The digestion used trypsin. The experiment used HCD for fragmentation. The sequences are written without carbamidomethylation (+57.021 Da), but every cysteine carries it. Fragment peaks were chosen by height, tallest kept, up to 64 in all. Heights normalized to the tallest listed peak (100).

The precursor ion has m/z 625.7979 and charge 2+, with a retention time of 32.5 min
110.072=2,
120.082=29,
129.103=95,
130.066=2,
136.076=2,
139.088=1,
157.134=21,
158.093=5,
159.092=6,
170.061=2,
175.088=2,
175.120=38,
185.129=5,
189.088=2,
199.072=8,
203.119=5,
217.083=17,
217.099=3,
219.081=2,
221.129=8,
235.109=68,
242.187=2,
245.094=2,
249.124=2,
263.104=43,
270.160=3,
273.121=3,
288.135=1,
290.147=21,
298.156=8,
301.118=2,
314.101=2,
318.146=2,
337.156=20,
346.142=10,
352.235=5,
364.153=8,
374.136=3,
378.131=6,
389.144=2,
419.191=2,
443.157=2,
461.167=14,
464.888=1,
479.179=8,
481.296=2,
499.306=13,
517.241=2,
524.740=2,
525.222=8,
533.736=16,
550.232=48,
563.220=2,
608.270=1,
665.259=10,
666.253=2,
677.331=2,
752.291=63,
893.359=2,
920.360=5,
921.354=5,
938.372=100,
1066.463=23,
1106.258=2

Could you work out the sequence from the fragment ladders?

Precursor m/z = 625.7979, charge = 2+, neutral mass = 1249.581 Da.

y series, read from the C-terminus, starting from water plus a proton (19.018):
y1 175.120: +156.102 = R
y2 290.147: +115.027 = D
y3 419.191: +129.044 = E
y4 550.232: +131.041 = M
y5 665.259: +115.027 = D
y6 752.291: +87.032 = S
y7 938.372: +186.081 = W
y8 1066.463: +128.091 = K
Going from the last y ion to the whole peptide (MH+): 184.13 = a gap that may be A + L/I (this step gives no order)

b ladder as read from the N-terminus, with a proton (1.007) as the base:
b2 185.129: +184.122 = a gap that may be A + L/I (this step gives no order)
b4 499.306: +314.177 = a gap that may be K + W (this step gives no order)

What the steps support is [gap 184.122]KWSDMEDR; they leave the rest open.

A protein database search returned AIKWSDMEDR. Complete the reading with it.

AI weighs 184.121, for the gap of 184.122.
Peptide mass: 1249.576 Da (calculated).

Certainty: high
Peak identities: 157.13 a2 | 158.09 y1-NH3 | 159.09 W immonium | 175.12 y1 | 185.13 b2 | 242.19 internal IK | 273.12 y2-NH3 | 290.15 y2 | 389.14 internal WSD | 419.19 y3 | 481.30 b4-H2O | 499.31 b4 | 517.24 internal KWSD | 525.22 y8-NH3++ | 533.74 y8++ | 550.23 y4 | 665.26 y5 | 752.29 y6 | 920.36 y7-H2O | 938.37 y7 | 1066.46 y8